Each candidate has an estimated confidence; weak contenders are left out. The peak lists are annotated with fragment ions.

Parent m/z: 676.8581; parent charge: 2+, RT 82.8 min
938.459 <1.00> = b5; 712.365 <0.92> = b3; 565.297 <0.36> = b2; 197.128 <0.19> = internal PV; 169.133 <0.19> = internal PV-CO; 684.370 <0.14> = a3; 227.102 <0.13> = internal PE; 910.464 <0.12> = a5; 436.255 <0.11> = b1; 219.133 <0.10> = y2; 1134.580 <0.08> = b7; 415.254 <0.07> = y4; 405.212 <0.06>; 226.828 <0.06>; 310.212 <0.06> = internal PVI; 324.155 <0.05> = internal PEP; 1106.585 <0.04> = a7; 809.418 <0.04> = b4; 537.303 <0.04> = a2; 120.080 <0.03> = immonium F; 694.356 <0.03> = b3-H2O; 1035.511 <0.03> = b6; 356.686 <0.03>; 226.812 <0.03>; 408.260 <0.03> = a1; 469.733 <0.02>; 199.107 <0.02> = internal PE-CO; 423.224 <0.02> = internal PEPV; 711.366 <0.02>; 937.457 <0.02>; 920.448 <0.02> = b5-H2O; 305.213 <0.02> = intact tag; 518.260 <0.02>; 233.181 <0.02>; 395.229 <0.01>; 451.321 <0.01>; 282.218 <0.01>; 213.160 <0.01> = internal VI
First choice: (tmtpro)-MEFPEPVIS
Est. probability: 0.99
Formula: C56[13C]7H98N10[15N]2O18S; Mass error: -0.1 ppm; Share of listed intensity explained: 92%; Backbone bonds with an ion: 7 of 8; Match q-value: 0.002; Cleavage: one end was not made by the enzyme; Stretches of unproven order: I8-S9

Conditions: Enzyme: trypsin. Run on Orbitrap Fusion Lumos.